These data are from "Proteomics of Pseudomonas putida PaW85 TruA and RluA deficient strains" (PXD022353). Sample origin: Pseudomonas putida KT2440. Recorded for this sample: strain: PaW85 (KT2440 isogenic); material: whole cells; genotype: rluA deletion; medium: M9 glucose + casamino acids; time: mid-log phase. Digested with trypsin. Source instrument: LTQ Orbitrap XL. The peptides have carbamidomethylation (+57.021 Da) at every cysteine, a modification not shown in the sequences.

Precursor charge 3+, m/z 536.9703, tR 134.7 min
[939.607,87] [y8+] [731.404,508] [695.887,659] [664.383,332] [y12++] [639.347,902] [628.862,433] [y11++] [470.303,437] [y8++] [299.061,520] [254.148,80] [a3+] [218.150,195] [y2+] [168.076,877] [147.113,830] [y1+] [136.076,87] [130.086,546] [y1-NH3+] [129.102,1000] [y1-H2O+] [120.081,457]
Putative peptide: [-17.0265]-QGIASTEPLRLELAK [90%]
Mods: cyclisation to pyroglutamate on the N-terminus | Explained intensity: 50% | Cleavages seen: 5 of 14 | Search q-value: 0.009 | From protein: Glycosyl transferase (PP_1786, Q88LZ0)